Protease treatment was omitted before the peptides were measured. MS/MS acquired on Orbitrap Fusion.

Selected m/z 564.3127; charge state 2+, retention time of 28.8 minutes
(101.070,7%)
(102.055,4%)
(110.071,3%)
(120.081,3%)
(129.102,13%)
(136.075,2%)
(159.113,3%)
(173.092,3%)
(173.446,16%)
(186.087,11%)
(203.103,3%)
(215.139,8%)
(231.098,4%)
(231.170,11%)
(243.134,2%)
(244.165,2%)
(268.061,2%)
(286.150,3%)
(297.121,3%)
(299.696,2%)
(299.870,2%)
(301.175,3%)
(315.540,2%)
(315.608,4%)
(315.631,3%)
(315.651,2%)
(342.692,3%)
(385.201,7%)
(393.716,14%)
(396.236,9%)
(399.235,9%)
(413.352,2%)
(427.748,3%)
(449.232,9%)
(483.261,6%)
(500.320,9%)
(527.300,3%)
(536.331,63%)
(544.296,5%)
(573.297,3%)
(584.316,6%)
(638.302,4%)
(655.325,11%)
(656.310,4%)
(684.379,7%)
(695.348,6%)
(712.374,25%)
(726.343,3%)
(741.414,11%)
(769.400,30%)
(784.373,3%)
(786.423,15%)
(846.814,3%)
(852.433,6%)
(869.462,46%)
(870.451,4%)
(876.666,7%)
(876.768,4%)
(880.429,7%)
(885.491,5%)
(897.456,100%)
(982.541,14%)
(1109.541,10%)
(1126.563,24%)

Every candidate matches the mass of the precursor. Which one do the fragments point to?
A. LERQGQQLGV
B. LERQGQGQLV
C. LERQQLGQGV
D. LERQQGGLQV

B

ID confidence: confident, 99%
Peak annotations: 897.456 b8 | 869.462 a8 | 769.400 b7 | 712.374 b6 | 231.170 y2 | 449.232 b8 2+ | 399.235 b3 | 215.139 a2 | 684.379 a6 | 101.070 Imm-Q | 385.201 b7 2+ | 880.429 b8-NH3 | 695.348 b6-NH3 | 584.316 b5 | 885.491 y8 | 102.055 Imm-E | 527.300 b4 | 243.134 b2